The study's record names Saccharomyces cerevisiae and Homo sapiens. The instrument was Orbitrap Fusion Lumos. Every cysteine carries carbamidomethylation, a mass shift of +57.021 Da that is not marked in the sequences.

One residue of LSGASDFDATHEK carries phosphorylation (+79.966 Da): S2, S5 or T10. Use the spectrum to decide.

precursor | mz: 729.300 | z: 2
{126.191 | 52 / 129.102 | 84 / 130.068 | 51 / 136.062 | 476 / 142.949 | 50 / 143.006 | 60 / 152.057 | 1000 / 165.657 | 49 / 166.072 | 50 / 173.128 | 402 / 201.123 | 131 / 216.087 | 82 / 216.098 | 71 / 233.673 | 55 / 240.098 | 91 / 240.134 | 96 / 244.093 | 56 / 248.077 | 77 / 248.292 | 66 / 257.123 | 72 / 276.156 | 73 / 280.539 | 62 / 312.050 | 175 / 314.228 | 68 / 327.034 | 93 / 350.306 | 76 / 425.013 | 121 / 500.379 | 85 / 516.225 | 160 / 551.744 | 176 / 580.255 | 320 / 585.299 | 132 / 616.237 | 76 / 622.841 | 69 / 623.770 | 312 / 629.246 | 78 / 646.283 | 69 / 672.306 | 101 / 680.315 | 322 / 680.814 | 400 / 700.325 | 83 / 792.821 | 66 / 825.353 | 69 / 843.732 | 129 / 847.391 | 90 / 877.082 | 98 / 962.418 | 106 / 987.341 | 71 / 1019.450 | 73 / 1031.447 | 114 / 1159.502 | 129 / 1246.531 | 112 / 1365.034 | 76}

b2 at 201.123 and y11++ at 629.246 can be matched with the modification on S5, but not with it on S2. The evidence from y5 at 585.299, y7 at 847.391 and y8 at 962.418 fits S5 and not T10. The peptide is LSGAS[+79.9663]DFDATHEK; the site is S5.

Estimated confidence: very strong
Fragment assignments: 129.10 = y1-H2O, 173.13 = a2, 201.12 = b2, 216.10 = int. SGA, 240.13 = b3-H2O, 276.16 = y2, 516.23 = y9-H3PO4++, 551.74 = y10-H3PO4++, 580.26 = y11-H3PO4++, 585.30 = y5, 623.77 = y12-H3PO4++, 629.25 = y11++, 680.32 = precursor-H3PO4++, 680.81 = precursor-H3PO4++ isotope, 700.33 = y6, 847.39 = y7, 962.42 = y8, 1031.45 = y9-H3PO4, 1159.50 = y11-H3PO4, 1246.53 = y12-H3PO4